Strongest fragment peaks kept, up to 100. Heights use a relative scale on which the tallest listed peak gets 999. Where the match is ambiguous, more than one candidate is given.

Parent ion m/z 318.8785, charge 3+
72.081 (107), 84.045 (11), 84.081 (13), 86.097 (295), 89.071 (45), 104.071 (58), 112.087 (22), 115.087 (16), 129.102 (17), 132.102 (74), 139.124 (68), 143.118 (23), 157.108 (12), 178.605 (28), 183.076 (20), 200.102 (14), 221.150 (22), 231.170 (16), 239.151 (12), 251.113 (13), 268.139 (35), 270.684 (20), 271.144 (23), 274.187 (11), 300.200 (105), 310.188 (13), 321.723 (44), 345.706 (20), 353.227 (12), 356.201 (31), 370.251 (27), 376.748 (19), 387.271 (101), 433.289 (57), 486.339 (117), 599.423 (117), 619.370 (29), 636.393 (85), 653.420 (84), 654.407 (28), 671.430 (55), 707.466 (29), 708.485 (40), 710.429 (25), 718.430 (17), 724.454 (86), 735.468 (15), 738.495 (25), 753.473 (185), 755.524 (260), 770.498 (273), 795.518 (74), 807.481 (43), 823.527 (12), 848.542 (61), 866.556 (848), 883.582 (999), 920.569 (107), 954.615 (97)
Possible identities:
1) AQRLVRVL (99%)
Mods: none; Chemical formula: C42H79N15O10; Calculated monoisotopic mass: 953.6134 Da; Precursor error: +0.2 ppm; Bonds covered: 7 of 7; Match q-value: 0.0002; Source protein: Centromere protein M (CENPM, Q9NSP4); Residues: 143-150; Neutral mass: 953.614 Da; Order taken from the database: none
Peaks accounted for: 883.582 -> y7; 866.556 -> y7-NH3; 86.097 -> immonium L/I; 755.524 -> y6; 486.339 -> y4; 599.423 -> y5; 72.081 -> immonium V; 387.271 -> y3; 954.615 -> precursor; 724.454 -> b6; 132.102 -> y1; 356.201 -> b3; 178.605 -> b3²⁺; 738.495 -> y6-NH3; 112.087 -> immonium R-NH3; 183.076 -> b2-NH3; 231.170 -> y2; 200.102 -> b2; 823.527 -> b7; 84.045 -> immonium Q-NH3

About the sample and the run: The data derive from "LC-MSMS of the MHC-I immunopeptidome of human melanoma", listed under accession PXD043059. The sample was sourced from Homo sapiens. Sample details: extract: MHC class I immunoprecipitated peptides. No digest: the peptides were measured without adding a protease. Spectra were acquired on orbitrap.